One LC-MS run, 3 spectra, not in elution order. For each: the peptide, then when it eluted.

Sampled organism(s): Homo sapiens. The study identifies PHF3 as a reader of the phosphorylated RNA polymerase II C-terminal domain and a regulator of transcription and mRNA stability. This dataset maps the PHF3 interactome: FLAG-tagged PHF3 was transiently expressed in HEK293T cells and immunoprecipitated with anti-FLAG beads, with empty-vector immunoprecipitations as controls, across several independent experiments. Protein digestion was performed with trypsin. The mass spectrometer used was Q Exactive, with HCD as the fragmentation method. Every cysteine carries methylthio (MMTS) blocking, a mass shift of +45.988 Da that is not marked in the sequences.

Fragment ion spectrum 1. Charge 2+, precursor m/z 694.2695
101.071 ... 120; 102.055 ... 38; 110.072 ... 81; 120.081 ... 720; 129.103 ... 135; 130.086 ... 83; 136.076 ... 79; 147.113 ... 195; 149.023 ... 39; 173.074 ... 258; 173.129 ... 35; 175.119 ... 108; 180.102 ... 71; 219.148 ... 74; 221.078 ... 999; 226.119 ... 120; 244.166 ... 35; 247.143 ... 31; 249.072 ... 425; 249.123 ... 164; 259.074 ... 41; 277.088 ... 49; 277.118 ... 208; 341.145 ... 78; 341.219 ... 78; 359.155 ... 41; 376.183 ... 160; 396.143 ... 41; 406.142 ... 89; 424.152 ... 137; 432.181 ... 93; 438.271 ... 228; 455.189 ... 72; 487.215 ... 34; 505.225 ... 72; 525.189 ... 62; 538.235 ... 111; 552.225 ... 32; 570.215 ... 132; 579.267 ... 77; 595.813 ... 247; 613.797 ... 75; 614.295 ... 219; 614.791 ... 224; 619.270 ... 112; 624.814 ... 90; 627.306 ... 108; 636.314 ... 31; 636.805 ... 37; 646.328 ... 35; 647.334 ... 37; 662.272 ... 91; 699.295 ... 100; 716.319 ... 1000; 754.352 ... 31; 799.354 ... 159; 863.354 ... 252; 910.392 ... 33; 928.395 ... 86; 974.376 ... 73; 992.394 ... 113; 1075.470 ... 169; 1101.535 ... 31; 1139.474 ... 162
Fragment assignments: 147.113 (y(1)), 376.183 (y(3)), 505.225 (y(4)), 619.270 (y(5)), 716.319 (y(6)), 863.354 (y(7)), 432.181 (y(7)²⁺), 992.394 (y(8)), 1139.474 (y(9)), 249.072 (b(2)), 396.143 (b(3)), 525.189 (b(4)), 129.103 (y(1)-H2O), 130.086 (y(1)-NH3), 359.155 (y(3)-NH3), 487.215 (y(4)-H2O), 699.295 (y(6)-NH3), 799.354 (y(7)-CH4SO), 928.395 (y(8)-CH4SO), 974.376 (y(8)-H2O), 1075.470 (y(9)-CH4SO), 221.078 (a(2)), 662.272 (parent-CH4SO²⁺), 219.148 (int VF-CO), 247.143 (int VF), 249.123 (int FE-CO), 277.118 (int FE), 341.145 (int PNE), 406.142 (int FEM(ox)-H2O), 424.152 (int FEM(ox)), 455.189 (int PNEN), 570.215 (int PNEND), 102.055 (imm(E)), 120.081 (imm(F))
Peptide call: CVFEM(ox)PNENDK
Certainty: secure, 99%
RT (min): 63.8

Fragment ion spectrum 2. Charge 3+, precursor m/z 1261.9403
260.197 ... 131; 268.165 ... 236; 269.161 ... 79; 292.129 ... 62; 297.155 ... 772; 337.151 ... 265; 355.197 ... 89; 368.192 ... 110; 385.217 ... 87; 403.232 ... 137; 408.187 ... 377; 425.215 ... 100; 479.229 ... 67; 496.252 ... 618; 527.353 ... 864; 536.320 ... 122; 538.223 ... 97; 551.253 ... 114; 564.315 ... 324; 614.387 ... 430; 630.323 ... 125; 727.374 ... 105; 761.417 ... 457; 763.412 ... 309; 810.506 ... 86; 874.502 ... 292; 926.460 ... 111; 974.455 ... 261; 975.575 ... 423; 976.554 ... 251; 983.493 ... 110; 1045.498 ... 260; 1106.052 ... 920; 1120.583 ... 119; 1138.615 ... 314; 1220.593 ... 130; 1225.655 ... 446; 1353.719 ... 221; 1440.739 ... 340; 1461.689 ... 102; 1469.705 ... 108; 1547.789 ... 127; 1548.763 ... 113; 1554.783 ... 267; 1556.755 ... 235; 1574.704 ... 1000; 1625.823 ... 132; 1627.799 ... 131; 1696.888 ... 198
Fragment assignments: 260.197 (y(2)), 527.353 (y(5)), 614.387 (y(6)), 761.417 (y(7)), 874.502 (y(8)), 1138.615 (y(10)), 1225.655 (y(11)), 1353.719 (y(12)), 1440.739 (y(13)), 1554.783 (y(14)), 1625.823 (y(15)), 297.155 (b(3)), 425.215 (b(5)), 496.252 (b(6)), 763.412 (b(9)), 926.460 (b(10)), 1469.705 (b(15)), 810.506 (y(8)-CH4SO), 983.493 (y(19)-NH3²⁺), 337.151 (b(4)-NH3), 408.187 (b(5)-NH3), 479.229 (b(6)-NH3), 269.161 (a(3)), 268.165 (int PGI), 292.129 (int YQ), 355.197 (int SPAV)
Peptide call: AQPGAAPGIYQQSAEASSSQGTAANSQSYTIM(ox)SPAVLK
Certainty: secure, 98%
RT (min): 107.4

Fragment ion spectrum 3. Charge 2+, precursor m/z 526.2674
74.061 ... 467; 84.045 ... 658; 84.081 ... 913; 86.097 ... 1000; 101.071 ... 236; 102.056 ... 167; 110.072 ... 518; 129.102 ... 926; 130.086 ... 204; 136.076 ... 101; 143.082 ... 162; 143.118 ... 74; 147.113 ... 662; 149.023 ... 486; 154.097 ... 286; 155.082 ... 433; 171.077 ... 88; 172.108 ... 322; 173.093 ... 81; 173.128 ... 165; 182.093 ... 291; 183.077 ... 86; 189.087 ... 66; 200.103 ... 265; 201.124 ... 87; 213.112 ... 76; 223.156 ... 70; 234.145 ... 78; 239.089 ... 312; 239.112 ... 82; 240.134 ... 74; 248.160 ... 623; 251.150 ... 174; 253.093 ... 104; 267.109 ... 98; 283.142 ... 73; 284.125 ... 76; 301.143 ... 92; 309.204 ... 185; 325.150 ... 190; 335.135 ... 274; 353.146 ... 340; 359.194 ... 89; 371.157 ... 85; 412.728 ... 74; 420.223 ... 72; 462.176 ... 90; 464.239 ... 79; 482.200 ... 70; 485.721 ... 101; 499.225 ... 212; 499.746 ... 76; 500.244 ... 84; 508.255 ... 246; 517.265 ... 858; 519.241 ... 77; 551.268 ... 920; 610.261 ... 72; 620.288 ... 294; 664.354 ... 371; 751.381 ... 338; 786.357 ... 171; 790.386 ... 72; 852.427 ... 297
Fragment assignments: 147.113 (y(1)), 248.160 (y(2)), 464.239 (y(4)), 551.268 (y(5)), 664.354 (y(6)), 751.381 (y(7)), 852.427 (y(8)), 200.103 (b(2)), 129.102 (y(1)-H2O), 130.086 (y(1)-NH3), 359.194 (y(3)-H2O), 182.093 (b(2)-H2O), 183.077 (b(2)-NH3), 283.142 (b(3)-H2O), 284.125 (b(3)-NH3), 371.157 (b(4)-NH3), 786.357 (b(8)-H2O), 101.071 (a(1)), 172.108 (a(2)), 517.265 (parent-H2O²⁺), 155.082 (int AT-H2O), 171.077 (int TS-H2O), 173.093 (int AT), 173.128 (int SI-CO), 189.087 (int TS), 201.124 (int SI), 74.061 (imm(T)), 84.045 (imm(E-H2O)), 84.081 (imm(K-NH3)), 86.097 (imm(L/I)), 102.056 (imm(E))
Peptide call: QATSISSETK
Certainty: secure, 99%
RT (min): 12.4